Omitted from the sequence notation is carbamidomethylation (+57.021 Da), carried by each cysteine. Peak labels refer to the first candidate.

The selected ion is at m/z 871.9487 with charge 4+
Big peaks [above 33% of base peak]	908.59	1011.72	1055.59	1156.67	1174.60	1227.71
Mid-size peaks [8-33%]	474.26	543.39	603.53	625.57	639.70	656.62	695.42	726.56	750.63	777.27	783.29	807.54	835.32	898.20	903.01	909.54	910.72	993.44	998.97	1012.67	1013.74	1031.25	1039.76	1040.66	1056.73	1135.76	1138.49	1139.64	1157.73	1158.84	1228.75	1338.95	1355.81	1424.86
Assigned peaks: none
First choice: none found

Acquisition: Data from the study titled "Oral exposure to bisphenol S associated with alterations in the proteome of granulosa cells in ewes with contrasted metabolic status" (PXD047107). Source organism: Ovis aries. Experimental condition: strain: Ile-de-France; material: granulosa cells from preovulatory follicles; fraction: gel band 2. The enzyme used for digestion was trypsin. For these measurements the instrument was LTQ Orbitrap Velos. Low-resolution MS/MS; allow 0.5 m/z on fragment masses.